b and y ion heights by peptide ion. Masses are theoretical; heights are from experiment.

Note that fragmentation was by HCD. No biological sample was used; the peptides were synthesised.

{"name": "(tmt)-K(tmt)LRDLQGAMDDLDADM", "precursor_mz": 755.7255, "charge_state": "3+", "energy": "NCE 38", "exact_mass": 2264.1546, "x": [150.058,265.085,294.218,428.810,486.324,542.866,587.428,606.895,635.406,670.924,736.445,793.958,851.472,908.014,965.527,971.640,1001.046,1058.559], "i": [26,22,2,2,20,2,5,9,14,29,10,35,100,7,34,3,2,4], "label": ["y1","y2","b1^2","b3^2","b4^2","b5^2","b1","b6^2","b7^2","b8^2","b9^2","b10^2","b11^2","b12^2","b13^2","b4","b14^2","b15^2"]}

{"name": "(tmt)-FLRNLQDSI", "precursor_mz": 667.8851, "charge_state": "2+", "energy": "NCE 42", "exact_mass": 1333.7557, "x": [132.102,219.134,334.161,377.239,380.737,437.279,462.219,490.323,501.308,558.822,602.338,646.424,760.467,845.448,873.551,958.532,1001.609,1116.636], "i": [18,20,2,46,31,9,2,40,27,100,10,7,5,6,5,13,2,4], "label": ["y1","y2","y3","b1","b4^2","b5^2","y4","b2","b6^2","b7^2","b8^2","b3","b4","y7","b5","y8","b6","b7"]}

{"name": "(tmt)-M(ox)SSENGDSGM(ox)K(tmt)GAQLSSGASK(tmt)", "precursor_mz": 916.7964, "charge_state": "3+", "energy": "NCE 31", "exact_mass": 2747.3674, "x": [376.276,377.206,463.308,591.366,678.398,746.448,765.430,878.514,891.993,966.404,992.479,1006.573,1134.632,1186.592], "i": [17,17,17,17,33,17,50,33,100,50,17,17,17,17], "label": ["y1","b1","y2","y4","y5","y11^2","y6","y7","y14^2","b7","b15^2","y8","y10","y20^2"]}

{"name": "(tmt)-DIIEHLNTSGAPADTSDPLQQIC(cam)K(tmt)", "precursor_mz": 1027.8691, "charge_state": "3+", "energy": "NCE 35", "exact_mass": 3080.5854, "x": [268.657,345.197,376.276,419.237,458.281,475.779,532.801,536.306,558.326,571.365,583.324,626.840,649.390,655.351,690.870,700.408,777.449,832.428,837.467,905.508,950.551,983.981,1018.592,1064.594,1115.644,1230.671,1252.673,1273.650,1309.695,1317.703,1380.732,1418.751,1701.868], "i": [2,18,44,67,28,21,36,69,3,35,10,4,42,20,17,100,39,4,60,28,24,4,10,15,71,8,3,3,11,8,19,7,8], "label": ["y2^2","b1","y1","b5^2","b2","b6^2","b7^2","y2","y7^2","b3","b8^2","b9^2","y3","b10^2","b11^2","b4","y4","b14^2","b5","y5","b6","b17^2","y6","b7","y7","y8","b9","b22^2","b10","y9","b11","y10","y13"]}

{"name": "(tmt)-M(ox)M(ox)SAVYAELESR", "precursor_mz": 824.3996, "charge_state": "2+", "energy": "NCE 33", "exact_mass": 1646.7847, "x": [175.119,262.151,377.206,391.194,504.278,524.241,611.273,633.320,682.310,704.357,781.379,867.421,944.442,966.489,1015.479,1037.526,1124.558,1144.522,1271.594,1386.648], "i": [31,100,17,6,38,2,2,4,5,9,10,15,3,7,4,17,10,5,4,2], "label": ["y1","y2","b1","y3","y4","b2","b3","y5","b4","y6","b5","y7","b6","y8","b7","y9","y10","b8","y11","b10"]}